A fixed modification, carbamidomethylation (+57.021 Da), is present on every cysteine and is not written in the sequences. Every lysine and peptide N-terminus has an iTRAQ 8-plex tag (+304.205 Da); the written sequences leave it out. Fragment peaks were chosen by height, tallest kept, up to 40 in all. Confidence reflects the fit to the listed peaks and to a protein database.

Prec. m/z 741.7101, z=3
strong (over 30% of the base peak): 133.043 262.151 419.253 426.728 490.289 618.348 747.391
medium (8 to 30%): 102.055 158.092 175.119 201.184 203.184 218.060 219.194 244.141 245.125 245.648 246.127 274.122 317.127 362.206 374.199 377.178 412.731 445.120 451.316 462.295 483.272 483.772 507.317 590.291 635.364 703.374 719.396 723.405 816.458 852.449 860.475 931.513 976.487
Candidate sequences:
* NAQELACGVCLLNVDSR (confidence 0.99)
Chemical formula: C84[13C]7H155N28[15N]O31S2
Theoretical neutral mass: 2222.1090 Da
Mass error: -0.3 ppm
Intensity explained: 73%
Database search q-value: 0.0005
Protein: Synergin gamma (Synrg, Q9JKC9)
Location: 1256-1272
Precursor neutral mass: 2222.108 Da
Residues whose order the peaks leave open: C7-V9, N13-V14
Fragment annotation: 175.119 y(1), 262.151 y(2), 377.178 y(3), 590.291 y(5), 703.374 y(6), 816.458 y(7), 976.487 y(8), 419.253 b(1), 490.289 b(2), 618.348 b(3), 747.391 b(4), 860.475 b(5), 931.513 b(6), 158.092 y(1)-17, 244.141 y(2)-18, 245.125 y(2)-17, 462.295 a(2), 719.396 a(4), 218.060 int(CG), 246.127 int(CL-28), 274.122 int(CL), 317.127 int(CGV), 102.055 Imm-E, 133.043 Imm-C(cam)

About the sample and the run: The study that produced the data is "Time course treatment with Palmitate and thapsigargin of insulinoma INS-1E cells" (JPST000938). Sample from Rattus rattus. Sample conditions: material: INS-1E insulinoma cells; strain: INS-1E. Proteolytic enzyme: trypsin. For these measurements the instrument was LTQ Orbitrap Velos and fragmentation was done by HCD.